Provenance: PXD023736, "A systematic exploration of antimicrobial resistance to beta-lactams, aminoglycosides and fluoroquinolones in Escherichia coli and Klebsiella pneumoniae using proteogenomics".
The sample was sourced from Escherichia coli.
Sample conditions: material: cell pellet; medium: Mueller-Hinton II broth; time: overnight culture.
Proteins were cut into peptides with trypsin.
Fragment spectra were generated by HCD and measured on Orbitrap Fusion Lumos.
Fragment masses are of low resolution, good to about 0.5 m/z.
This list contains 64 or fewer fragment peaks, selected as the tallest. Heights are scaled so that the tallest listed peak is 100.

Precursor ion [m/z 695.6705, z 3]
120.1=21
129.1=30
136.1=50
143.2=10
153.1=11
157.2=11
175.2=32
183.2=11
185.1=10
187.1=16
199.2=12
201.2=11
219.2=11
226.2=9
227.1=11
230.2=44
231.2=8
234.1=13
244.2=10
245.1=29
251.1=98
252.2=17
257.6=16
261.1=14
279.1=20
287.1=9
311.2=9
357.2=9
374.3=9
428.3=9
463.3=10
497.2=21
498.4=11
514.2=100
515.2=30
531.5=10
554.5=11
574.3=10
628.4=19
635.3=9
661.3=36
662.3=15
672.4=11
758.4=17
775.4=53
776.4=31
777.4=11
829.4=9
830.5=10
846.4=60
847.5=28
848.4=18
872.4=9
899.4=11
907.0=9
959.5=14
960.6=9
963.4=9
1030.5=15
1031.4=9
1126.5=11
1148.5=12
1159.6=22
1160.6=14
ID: DYTDGM(ox)KVEALANFPIER, almost certain
PTMs: oxidation on M6; Formula: C91H141N23O31S; Theoretical neutral mass: 2083.9885 Da; Precursor error: +0.6 ppm; Bonds covered: 9 of 17; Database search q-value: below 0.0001; Protein: Fumarate reductase iron-sulfur subunit (frdB, P0AC49); Location: 84-101; Species: Escherichia coli; Measured neutral mass: 2083.990 Da; Order not fixed by the main ion series: D1-Y2, T3-V8, P15-E17
Labelled peaks: y1 = 175.2; y4 = 514.2; y5 = 661.3; y6 = 775.4; y7 = 846.4; y8 = 959.5; y9 = 1030.5; y10 = 1159.6; b2 = 279.1; b10 = 1126.5; y2-NH3 = 287.1; y4-NH3 = 497.2; y7-NH3 = 829.4; b2-H2O = 261.1; a2 = 251.1; y6-NH3 or y13-H2O++ = 758.4; Imm-F = 120.1; Imm-Y = 136.1; y4 13C = 515.2; y5 13C = 662.3; y6 13C = 776.4; y7 13C = 847.5; y8 13C = 960.6; y9 13C = 1031.4; y10 13C = 1160.6